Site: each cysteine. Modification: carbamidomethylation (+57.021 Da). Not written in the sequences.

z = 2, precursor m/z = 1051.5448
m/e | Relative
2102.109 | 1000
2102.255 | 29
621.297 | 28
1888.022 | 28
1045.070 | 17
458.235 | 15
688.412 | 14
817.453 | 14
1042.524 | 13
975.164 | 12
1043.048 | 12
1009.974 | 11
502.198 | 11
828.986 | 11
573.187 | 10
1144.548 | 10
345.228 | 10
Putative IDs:
- DVKDYPDGTPVQVSVDVIR - 0.60
Fragment annotation: {"621.297": "b5", "688.412": "y6", "1042.524": "precursor-H2O++", "1043.048": "precursor-NH3++"}

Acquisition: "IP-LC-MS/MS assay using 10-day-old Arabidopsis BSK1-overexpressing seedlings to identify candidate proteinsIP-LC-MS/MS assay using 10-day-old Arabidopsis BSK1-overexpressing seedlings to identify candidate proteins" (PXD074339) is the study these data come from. Source species: Arabidopsis thaliana. The sample: material: seedlings; time: 10 days; extract: anti-GFP immunoprecipitation. Digest: trypsin. MS/MS on timsTOF Pro, fragmentation by CID.